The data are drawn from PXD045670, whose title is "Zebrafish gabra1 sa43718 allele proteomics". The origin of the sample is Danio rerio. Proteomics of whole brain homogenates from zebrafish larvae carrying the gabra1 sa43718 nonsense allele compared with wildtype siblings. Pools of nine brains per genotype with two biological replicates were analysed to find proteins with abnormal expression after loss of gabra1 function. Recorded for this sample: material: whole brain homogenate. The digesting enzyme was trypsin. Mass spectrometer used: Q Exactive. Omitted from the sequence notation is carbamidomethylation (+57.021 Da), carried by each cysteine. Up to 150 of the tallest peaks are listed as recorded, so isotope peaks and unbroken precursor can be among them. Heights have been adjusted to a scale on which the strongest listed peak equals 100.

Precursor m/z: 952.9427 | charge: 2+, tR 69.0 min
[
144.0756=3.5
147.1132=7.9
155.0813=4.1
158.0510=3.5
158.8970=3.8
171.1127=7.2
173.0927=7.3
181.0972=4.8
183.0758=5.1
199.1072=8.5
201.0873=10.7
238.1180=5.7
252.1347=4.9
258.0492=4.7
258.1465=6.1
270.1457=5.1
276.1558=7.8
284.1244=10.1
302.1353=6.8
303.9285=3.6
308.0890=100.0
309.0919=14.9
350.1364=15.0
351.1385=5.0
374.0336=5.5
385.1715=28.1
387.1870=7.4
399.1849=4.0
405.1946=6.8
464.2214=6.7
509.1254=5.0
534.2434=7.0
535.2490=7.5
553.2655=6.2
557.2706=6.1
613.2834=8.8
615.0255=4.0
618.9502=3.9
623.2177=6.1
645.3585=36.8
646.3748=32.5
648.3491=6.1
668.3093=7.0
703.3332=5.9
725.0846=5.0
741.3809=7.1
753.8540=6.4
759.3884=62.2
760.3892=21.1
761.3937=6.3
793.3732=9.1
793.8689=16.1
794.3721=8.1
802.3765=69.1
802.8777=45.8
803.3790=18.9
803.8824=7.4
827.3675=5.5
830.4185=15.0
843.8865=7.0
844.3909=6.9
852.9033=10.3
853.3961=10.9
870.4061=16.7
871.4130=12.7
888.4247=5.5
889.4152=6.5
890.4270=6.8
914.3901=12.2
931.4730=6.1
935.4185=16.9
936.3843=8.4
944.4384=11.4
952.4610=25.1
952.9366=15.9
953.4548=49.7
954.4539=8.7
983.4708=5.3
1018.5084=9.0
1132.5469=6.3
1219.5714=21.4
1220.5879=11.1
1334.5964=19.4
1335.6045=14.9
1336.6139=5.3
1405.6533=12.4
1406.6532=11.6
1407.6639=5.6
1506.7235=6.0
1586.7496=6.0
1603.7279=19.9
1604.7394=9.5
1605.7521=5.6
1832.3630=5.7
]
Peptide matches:
#1 EATPTADSNSTAPKEEEK [99%]
Mods: none; Chemical formula: C77H125N21O35; Theoretical neutral mass: 1903.8647 Da; Error: +3.2 ppm; Bonds covered: 16 of 17; Species: Danio rerio; Observed mass: 1903.871 Da
Assignments:
mz,ion
147.11,y1
171.11,int TP-28
173.09,a2
181.10,int TP-18
183.08,b2-18
199.11,int TP
201.09,b2
252.13,int ATP-18
258.15,y2-18
270.15,int ATP
276.16,y2
284.12,b3-18
302.14,b3
385.17,int PTAD
387.19,y3-18
399.18,b4
405.19,y3
534.24,y4
553.27,b6-18
613.28,int PKEEE
703.33,y13^2
741.38,y6-18
753.85,y14^2
759.39,y6
760.39,y6 isotope
761.39,y6 2nd isotope
793.37,y15-18^2
793.87,y15-17^2
794.37,y15-17^2 isotope
802.38,y15^2
802.88,y15^2 isotope
803.38,y15^2 2nd isotope
803.88,y15^2 3rd isotope
830.42,y7
843.89,y16-18^2
844.39,y16-18^2 isotope
852.90,y16^2
888.42,y17^2
931.47,y8
944.44,p-17^2
952.94,p^2
1018.51,y9
1132.55,y10
1219.57,y11
1334.60,y12
1335.60,y12 isotope
1336.61,y12 2nd isotope
1405.65,y13
1406.65,y13 isotope
1407.66,y13 2nd isotope
1506.72,y14
1586.75,y15-17
1603.73,y15
1604.74,y15 isotope
1605.75,y15 2nd isotope